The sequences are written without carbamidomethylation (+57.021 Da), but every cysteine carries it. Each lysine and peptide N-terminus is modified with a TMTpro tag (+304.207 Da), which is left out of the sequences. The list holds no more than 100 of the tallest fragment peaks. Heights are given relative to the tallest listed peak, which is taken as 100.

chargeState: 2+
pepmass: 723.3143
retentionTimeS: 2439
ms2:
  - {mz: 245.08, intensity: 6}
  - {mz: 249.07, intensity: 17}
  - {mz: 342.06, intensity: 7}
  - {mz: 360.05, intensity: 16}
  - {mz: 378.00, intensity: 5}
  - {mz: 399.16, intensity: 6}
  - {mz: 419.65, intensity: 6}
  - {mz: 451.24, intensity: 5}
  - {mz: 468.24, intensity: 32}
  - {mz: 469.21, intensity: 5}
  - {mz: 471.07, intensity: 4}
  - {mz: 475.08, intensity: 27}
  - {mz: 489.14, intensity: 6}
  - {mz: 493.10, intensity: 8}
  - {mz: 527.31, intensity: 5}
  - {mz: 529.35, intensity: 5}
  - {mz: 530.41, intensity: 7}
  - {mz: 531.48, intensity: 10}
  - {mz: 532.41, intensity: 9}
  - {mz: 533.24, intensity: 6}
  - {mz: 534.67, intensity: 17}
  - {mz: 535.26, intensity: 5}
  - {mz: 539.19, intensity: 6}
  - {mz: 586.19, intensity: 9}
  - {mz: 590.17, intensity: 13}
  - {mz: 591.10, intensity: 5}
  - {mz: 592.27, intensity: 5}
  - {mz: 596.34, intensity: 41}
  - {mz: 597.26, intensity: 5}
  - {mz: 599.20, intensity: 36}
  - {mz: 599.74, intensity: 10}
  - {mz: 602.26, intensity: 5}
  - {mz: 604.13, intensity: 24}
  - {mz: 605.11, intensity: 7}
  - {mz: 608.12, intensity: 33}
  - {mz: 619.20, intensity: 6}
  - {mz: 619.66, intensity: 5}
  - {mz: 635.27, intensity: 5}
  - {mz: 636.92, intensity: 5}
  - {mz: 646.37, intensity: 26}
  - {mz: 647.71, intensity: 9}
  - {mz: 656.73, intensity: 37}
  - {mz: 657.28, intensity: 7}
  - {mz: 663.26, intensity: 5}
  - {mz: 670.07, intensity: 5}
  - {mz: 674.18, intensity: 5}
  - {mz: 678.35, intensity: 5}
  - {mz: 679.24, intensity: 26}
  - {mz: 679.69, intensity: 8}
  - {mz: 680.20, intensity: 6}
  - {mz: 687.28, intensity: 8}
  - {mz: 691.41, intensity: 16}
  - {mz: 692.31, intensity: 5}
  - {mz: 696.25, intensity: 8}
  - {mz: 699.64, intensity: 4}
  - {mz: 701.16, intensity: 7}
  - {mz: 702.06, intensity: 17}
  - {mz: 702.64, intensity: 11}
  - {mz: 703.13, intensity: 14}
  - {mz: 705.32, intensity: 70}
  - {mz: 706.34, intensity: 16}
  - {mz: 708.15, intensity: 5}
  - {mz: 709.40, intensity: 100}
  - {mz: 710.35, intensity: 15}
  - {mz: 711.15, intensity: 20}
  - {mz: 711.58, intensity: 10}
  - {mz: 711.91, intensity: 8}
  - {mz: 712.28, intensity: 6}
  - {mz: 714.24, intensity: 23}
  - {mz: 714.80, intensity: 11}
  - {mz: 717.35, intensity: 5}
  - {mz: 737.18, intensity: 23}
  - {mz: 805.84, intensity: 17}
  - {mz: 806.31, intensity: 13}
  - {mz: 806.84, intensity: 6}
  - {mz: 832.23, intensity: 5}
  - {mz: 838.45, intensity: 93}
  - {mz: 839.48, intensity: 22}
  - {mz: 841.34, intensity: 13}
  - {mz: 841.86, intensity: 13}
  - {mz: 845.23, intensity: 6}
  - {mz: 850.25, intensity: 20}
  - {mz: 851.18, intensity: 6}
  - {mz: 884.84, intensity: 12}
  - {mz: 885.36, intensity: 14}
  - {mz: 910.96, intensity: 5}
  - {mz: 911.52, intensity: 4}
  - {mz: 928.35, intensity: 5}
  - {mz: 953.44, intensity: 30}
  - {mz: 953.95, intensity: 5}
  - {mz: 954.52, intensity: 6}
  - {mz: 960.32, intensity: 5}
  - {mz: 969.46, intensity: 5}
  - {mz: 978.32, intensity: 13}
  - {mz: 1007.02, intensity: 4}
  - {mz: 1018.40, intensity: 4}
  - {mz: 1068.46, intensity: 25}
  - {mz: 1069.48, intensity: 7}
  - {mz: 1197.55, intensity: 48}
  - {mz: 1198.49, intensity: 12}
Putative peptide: YQIEDDEDD
Match confidence: 99%
PTMs: only the fixed ones
Elemental formula: C54[13C]7H89N11[15N]2O27
Monoisotopic mass: 1444.6166 Da
Mass error: -1.8 ppm
Explained intensity: 48%
Marked peaks:
y2	249.07
y3-H2O	360.05
y3	378.00
b1	468.24
b1 isotope	469.21
y4-H2O	475.08
y4	493.10
y5-H2O	590.17
y5-H2O isotope	591.10
b2	596.34
b2 isotope	597.26
y5	608.12
b3-H2O	691.41
b3	709.40
b3 isotope	710.35
prec-H2O 2+	714.24
y6	737.18
y7-H2O	832.23
b4	838.45
b4 isotope	839.48
y7	850.25
y7 isotope	851.18
b5	953.44
y8-H2O	960.32
y8	978.32
b6	1068.46
b6 isotope	1069.48
b7	1197.55
b7 isotope	1198.49

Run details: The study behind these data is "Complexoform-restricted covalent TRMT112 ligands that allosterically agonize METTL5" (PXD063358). Sample from Homo sapiens. Sample conditions: strain: Ramos; material: cells; extract: streptavidin enrichment of probe-labelled proteins (protein-directed ABPP); method: TMT multiplex, MS3, Orbitrap; multiplexed conditions: DMSO or competitors FWG-1A, FWG-1B, FWG-2A, FWG-2B (50 µM, 3 h) followed by alkyne probes FWG-3A, FWG-3B, FWG-4A, FWG-4B (10 µM, 1 h); fraction: 01. Peptides were produced with trypsin as the protease. Method used for fragmentation: CID. The fragment scans are low resolution (about ±0.5 m/z).